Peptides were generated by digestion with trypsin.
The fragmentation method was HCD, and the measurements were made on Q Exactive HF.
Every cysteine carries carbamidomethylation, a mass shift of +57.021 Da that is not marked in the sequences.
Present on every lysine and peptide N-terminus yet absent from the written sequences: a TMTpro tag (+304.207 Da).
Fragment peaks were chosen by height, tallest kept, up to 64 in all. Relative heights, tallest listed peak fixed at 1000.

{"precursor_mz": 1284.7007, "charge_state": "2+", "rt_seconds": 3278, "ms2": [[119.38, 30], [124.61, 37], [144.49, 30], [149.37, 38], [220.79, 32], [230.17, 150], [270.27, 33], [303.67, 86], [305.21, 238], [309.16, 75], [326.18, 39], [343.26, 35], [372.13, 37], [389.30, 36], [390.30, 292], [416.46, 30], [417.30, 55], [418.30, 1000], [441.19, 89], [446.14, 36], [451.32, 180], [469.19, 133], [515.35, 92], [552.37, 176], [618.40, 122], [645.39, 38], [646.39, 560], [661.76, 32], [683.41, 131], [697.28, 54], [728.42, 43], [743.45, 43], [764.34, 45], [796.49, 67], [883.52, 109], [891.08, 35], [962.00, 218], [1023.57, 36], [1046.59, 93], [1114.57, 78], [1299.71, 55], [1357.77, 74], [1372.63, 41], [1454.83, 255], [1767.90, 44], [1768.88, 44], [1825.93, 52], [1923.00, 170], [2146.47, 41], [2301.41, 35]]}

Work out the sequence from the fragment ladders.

A precursor at m/z 1284.7007 with charge 2+ means a neutral mass of 2567.387 Da.

y series, read from the C-terminus, starting from water plus a proton (19.018):
y1 451.32: +432.30 = K(+304.21)
y2 552.37: +101.05 = T
y3 683.41: +131.04 = M
y4 796.49: +113.08 = L/I
y5 883.52: +87.03 = S
y6 1046.59: +163.07 = Y
y 1357.77: +311.18 = a gap that this step does not resolve
y 1454.83: +97.06 = P
y 1923.00: +468.17 = a gap that this step does not resolve
End of the y ladder to MH+: 645.39 = a gap that this step does not resolve

b series, read from the N-terminus, starting from a proton (1.007):
b1 418.30: +417.29 = L/I with the terminal +304.21
b2 515.35: +97.05 = P
b3 646.39: +131.04 = M
b4 743.45: +97.06 = P
b 1114.57: +371.12 = a gap that this step does not resolve

From these steps alone: LPMP<371.12>P<311.18>YSLMTK. L is written for L/I.

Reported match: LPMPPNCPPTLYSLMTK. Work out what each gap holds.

- PNC[Carbamidomethyl]: calculated 371.126, observed 371.12
- PTL: calculated 311.185, observed 311.18
Its calculated mass is 2567.381 Da, and the precursor gives 2567.387.

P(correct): 99%
Annotated peaks: 305.21 is whole tag; 309.16 is internal PPN; 372.13 is internal PNC; 390.30 is a1; 418.30 is b1; 451.32 is y1; 469.19 is internal PPNC; 515.35 is b2; 552.37 is y2; 618.40 is a3; 646.39 is b3; 683.41 is y3; 697.28 is internal PMPPNC; 743.45 is b4; 796.49 is y4; 883.52 is y5; 962.00 is y14²⁺; 1046.59 is y6; 1114.57 is b7; 1357.77 is y9; 1454.83 is y10; 1923.00 is y14